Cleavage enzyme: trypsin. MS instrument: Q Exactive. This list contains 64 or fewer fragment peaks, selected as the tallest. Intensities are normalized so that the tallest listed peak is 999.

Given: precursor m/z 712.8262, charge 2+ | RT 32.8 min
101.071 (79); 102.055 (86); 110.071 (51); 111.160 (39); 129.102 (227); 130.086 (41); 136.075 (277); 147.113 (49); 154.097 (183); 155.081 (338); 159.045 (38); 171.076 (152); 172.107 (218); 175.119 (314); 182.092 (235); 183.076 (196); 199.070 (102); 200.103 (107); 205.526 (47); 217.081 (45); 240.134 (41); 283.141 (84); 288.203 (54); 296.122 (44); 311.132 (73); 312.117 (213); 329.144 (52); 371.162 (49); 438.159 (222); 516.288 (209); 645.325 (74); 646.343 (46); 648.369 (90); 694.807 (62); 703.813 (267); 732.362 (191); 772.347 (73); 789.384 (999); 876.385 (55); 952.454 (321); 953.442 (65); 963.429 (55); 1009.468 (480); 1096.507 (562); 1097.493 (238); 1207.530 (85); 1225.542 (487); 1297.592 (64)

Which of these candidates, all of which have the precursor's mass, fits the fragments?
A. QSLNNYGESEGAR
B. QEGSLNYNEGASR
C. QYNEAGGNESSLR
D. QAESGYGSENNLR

Answer D: QAESGYGSENNLR.

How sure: 0.99
Annotated peaks:
mz,ion
101.071,a1
102.055,immonium E
136.075,immonium Y
172.107,a2
175.119,y1
182.092,b2-H2O
183.076,b2-NH3
199.070,internal-ES-H2O
200.103,b2
217.081,internal-ES
288.203,y2
311.132,b3-H2O
312.117,b3-NH3
329.144,b3
516.288,y4
645.325,y5
703.813,p-H2O²⁺
732.362,y6
789.384,y7
952.454,y8
1009.468,y9
1096.507,y10
1207.530,y11-H2O
1225.542,y11